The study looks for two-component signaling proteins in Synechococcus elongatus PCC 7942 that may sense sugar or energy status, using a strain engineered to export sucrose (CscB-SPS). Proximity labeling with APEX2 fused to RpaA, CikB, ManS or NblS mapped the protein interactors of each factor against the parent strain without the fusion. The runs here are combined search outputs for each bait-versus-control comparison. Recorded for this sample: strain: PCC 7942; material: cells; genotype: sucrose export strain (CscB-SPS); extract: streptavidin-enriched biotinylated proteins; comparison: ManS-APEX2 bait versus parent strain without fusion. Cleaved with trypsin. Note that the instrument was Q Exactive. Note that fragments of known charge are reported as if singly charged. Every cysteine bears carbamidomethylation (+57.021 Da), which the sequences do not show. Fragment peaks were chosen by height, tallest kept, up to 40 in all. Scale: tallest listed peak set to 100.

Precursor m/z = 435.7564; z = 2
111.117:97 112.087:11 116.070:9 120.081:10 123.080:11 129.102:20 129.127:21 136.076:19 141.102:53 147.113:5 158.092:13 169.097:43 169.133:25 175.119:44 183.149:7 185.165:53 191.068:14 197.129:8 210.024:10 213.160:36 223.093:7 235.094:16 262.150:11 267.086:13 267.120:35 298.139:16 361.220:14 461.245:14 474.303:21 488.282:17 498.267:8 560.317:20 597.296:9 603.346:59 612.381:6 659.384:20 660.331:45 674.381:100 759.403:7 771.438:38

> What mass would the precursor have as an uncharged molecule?
Neutral mass = 2 × (m/z − 1.00728) = 869.498 Da.

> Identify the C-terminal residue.
Arginine, i.e. R.

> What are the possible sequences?
VPAELVSR, firm

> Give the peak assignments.
175.119 (y1), 262.150 (y2), 361.220 (y3), 474.303 (y4), 603.346 (y5), 674.381 (y6), 771.438 (y7), 197.129 (b2), 158.092 (y1-NH3), 169.133 (a2), 298.139 (internal PAE), 112.087 (imm. R-NH3)